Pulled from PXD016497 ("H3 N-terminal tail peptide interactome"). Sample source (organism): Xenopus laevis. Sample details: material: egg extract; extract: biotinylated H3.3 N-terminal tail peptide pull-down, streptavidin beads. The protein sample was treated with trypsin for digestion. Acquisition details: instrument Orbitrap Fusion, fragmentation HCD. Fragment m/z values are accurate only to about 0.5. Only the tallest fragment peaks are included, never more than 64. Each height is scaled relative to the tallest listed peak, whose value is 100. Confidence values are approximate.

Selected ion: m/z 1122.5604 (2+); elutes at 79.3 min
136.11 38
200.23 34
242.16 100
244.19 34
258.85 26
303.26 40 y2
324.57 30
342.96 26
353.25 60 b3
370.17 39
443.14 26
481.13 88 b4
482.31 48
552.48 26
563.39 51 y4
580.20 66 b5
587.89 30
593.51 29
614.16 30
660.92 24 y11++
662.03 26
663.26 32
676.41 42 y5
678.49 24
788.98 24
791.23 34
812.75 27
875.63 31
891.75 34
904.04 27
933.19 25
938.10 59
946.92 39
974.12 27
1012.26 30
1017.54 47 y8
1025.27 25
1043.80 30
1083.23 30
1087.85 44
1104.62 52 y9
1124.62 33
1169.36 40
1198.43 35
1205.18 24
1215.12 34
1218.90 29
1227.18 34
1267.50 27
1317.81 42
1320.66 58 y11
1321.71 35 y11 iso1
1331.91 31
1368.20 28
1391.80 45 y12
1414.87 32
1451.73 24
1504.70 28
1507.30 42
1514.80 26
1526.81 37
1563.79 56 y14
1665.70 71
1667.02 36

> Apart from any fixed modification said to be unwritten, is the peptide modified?
Yes, record cyclisation to pyroglutamate on the N-terminus.

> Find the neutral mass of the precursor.
2243.106 Da, where the mass equals 2 times (m/z − 1.00728).

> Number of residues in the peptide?
A total of 20 residues.

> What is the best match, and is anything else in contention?
(pyro)-QQLQVTGDASESPEDIFIRK
Est. probability: 0.99